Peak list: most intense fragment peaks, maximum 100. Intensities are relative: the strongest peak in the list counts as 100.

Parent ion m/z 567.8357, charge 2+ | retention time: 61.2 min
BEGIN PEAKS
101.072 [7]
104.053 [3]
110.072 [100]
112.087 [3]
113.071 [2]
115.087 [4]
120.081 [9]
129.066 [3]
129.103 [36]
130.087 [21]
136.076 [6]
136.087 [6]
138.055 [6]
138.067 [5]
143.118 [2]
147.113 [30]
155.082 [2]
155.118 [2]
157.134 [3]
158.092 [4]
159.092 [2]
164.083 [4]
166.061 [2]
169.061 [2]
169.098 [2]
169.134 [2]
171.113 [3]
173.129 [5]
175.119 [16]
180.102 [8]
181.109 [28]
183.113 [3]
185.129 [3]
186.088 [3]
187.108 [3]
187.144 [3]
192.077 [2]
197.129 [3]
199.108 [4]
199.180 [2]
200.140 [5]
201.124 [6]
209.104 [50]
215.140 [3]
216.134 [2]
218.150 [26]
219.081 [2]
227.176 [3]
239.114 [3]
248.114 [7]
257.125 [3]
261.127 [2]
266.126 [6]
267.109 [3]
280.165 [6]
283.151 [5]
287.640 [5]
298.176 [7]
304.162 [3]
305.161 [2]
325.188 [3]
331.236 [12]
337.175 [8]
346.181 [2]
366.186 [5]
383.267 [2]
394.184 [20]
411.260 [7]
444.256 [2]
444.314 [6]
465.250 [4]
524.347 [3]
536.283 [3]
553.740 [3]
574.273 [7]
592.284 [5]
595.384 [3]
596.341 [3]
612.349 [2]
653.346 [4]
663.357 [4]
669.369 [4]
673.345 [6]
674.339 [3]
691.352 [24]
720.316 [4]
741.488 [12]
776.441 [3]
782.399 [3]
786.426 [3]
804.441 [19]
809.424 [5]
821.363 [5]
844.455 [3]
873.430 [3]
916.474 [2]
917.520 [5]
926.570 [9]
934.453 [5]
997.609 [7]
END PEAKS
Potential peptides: {"HAGQPTVILAK": "firm, 99%"}
Modified residues: none | Molecular formula: C51H87N15O14 | Calculated monoisotopic mass: 1133.6557 Da | Precursor mass error: +1.0 ppm | Explained intensity: 73% | Bonds covered: 9 of 10 | Protein: Pyruvate dehydrogenase E1 component (aceE, A0ABR4RFW5) | Position in protein: 390-400 | Organism: Bordetella bronchiseptica | Measured neutral mass: 1133.657 Da | Stretches of unproven order: P5-T6
Marked peaks:
ion	m/z
Imm-Q	101.072
Imm-H	110.072
internal AG	129.066
y1-H2O	129.103
y1-NH3	130.087
y1	147.113
internal LA-CO	157.134
internal GQ-CO	158.092
internal PT-CO	171.113
a2	181.109
internal LA	185.129
internal GQ	186.088
internal PT	199.108
internal IL-CO	199.180
y2-H2O	200.140
y2-NH3	201.124
b2	209.104
y2	218.150
internal IL	227.176
b3-H2O	248.114
internal AGQ	257.125
b3	266.126
internal PTV-H2O	280.165
b6-H2O++	287.640
internal PTV	298.176
y3	331.236
b7-H2O++	337.175
b7++	346.181
a4	366.186
b4	394.184
internal PTVI	411.260
y4	444.314
internal PTVIL	524.347
b6-H2O	574.273
b6	592.284
internal PTVILA	595.384
a7	663.357
b7-H2O	673.345
b7	691.352
y7	741.488
a8	776.441
b8-H2O	786.426
b8	804.441
b9	917.520
y9	926.570
y10	997.609

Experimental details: The sample originates from Bordetella bronchiseptica. Sample details: material: cells; medium: Stainer-Scholte medium. The peptides result from digestion with trypsin. The experiment used Q Exactive as its mass spectrometer.